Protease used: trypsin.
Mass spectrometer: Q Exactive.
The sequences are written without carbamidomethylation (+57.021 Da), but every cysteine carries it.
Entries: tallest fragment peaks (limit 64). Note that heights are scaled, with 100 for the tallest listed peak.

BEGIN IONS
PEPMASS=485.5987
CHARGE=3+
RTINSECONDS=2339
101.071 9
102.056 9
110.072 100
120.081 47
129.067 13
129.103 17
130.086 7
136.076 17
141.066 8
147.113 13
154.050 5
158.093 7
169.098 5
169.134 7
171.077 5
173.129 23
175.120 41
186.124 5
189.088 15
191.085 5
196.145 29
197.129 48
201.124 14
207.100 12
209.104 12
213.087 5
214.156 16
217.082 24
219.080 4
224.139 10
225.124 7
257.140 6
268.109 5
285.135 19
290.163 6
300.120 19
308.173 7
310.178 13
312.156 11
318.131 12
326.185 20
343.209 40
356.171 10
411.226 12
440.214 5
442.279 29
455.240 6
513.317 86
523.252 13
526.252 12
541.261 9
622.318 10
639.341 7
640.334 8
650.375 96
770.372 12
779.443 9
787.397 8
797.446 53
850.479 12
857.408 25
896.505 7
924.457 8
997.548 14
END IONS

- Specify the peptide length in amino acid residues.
  It has 13 residues.

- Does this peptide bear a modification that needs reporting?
  The answer is no.

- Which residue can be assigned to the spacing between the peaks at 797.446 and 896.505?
  The spacing of 99.059 matches valine (V), whose residue mass is 99.068.

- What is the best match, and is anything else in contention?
  QLSETVFHAVPAR - 99%

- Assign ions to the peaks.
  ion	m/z
imm. H	110.072
y6	650.375
y5	513.317
y7	797.446
VP internal	197.129
imm. F	120.081
y1	175.120
y3	343.209
y4	442.279
SE internal	217.082
y3-17	326.185
FH internal	285.135
SET-18 internal	300.120
a2	214.156
SE-28 internal	189.088
HA internal	209.104
SET internal	318.131
b3-17	312.156
b2-18	224.139
FHA internal	356.171
a1	101.071
imm. E	102.056
b5-18	541.261
b8-18	924.457
b6-18	640.334
b7-18	787.397
b2-17	225.124
HAV internal	308.173
y8	896.505
VP-28 internal	169.134
y1-17	158.093
FH-28 internal	257.140
VFHA internal	455.240
b4-18	440.214
PA internal	169.098
Probably co-isolated: ISMIDTYK, 2+, precursor 485.75. Ions: y1 147.113, b2 201.124, y2 310.178, y3 411.226, y4 526.252, y5 639.341, y7 857.408